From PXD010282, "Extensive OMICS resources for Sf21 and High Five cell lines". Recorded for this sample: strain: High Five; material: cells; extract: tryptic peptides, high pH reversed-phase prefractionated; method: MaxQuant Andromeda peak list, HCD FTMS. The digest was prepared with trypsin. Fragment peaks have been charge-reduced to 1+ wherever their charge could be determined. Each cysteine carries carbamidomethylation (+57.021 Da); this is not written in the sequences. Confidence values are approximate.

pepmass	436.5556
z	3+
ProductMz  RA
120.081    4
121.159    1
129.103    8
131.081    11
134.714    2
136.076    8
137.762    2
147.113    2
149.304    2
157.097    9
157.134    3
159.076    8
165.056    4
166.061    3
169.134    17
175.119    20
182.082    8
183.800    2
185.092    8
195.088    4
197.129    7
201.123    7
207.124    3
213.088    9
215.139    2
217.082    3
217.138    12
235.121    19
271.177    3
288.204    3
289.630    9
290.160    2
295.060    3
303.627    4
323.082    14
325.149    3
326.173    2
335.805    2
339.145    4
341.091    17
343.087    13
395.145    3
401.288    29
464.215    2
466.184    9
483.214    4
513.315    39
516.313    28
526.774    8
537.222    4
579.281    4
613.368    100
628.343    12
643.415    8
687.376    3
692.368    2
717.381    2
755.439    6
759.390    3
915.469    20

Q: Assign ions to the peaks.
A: 175.119 (y(1) +R), 288.204 (y(2) +L), 401.288 (y(3) +I), 516.313 (y(4) +D), 613.368 (y(5) +P), 755.439 (y(7) +AA), 915.469 (y(8) +C), 526.774 (y(9)(2+) +H), 159.076 (b(2) +GT), 271.177 (y(2)-NH3), 303.627 (b(6)-H2O(2+)), 339.145 (b(7)-H2O(2+)), 131.081 (a(2)), 185.092 (PD-CO internal), 207.124 (PH-CO internal), 213.088 (PD internal), 235.121 (PH internal), 326.173 (PDI internal), 466.184 (PHCA internal), 537.222 (PHCAA internal)

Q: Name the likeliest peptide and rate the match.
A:
- GTPHCAAPDILR, probability 99%

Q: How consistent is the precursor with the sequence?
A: Error -0.2 ppm vs. calculated m/z 436.5557.

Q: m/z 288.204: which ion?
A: Ion: y(2). m/z: 288.204. Corresponds to the last 2 residues (LR), charge 1+.

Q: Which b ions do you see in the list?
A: b2.